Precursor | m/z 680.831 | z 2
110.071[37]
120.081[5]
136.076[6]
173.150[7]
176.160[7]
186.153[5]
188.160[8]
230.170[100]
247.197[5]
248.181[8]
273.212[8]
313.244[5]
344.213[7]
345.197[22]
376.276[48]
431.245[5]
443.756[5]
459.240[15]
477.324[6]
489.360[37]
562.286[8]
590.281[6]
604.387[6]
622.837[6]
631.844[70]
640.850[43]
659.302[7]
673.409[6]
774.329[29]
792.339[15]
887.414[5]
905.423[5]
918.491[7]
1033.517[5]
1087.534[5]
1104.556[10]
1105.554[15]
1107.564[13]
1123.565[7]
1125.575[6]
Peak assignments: 230.170: cleaved tag; 345.197: b(1); 376.276: y(1); 431.245: a(2); 459.240: b(2); 489.360: y(2); 562.286: a(3); 590.281: b(3); 604.387: y(3); 631.844: parent-H3PO4²⁺; 659.302: b(4)-H3PO4; 673.409: y(4)-H3PO4; 774.329: b(5)-H3PO4; 887.414: b(6)-H3PO4; 918.491: y(6)-H3PO4
Top candidate: [TMT6plex]-DNMS[Phospho]DIK[TMT6plex]
Chance of being right: 0.99
PTMs: a TMT 6/10/11-plex tag on the N-terminus, phosphorylation on S4 and a TMT 6/10/11-plex tag on K7; Chemical formula: C48[13C]8H96N11[15N]2O21PS; Calculated monoisotopic mass: 1359.6511 Da; Matched intensity: 60%; Backbone bonds with an ion: 6 of 6; Protein match: Poly(A) RNA polymerase mitochondrial-like central palm domain-containing protein (PF3D7_1227400, Q8I5E4); Protein positions: 1023-1029; Observed mass: 1359.647 Da; Order taken from the database: none

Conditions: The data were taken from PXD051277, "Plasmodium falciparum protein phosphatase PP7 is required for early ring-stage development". The biological source of the sample is Plasmodium falciparum 3D7. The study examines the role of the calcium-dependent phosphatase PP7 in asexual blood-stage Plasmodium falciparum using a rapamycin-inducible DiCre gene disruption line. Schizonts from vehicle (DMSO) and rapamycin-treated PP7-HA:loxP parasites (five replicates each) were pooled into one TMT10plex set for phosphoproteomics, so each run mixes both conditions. Conditions of this sample: strain: 3D7 DiCre PP7-HA:loxP; material: schizonts (saponin-lysed parasite pellet); medium: RPMI 1640 with Albumax II in human erythrocytes; extract: SMOAC phosphopeptide enrichment, basic reversed-phase fractionation; tmt channels: vehicle (DMSO) vs rapamycin-induced PP7 disruption, 5 each; fraction: fraction 4. Proteolysis was carried out with trypsin. Acquired on Orbitrap Eclipse with HCD.